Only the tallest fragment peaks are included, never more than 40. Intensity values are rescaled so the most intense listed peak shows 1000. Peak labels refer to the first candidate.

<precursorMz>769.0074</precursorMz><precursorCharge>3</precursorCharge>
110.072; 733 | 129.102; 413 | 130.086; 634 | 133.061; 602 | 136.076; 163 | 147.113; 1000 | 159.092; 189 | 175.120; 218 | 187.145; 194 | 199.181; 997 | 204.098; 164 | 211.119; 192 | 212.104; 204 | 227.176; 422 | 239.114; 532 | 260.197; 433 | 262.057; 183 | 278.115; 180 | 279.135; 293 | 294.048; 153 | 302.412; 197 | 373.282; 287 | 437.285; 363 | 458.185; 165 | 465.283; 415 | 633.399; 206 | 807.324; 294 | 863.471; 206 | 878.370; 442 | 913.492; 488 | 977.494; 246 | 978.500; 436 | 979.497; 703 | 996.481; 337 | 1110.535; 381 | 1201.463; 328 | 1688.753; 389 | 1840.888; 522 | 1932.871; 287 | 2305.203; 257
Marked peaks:
mz,ion
175.120,y1
807.324,y7
878.370,y8
1201.463,b10
110.072,Imm-H
136.076,Imm-Y
Putative peptide: HDQLQGYDDELLAAMDAEDR
Reliability: 60%

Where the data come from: The proteins had been digested by trypsin. The mass spectrometer used for acquisition was Orbitrap Fusion. Note that fragments of known charge are reported as if singly charged.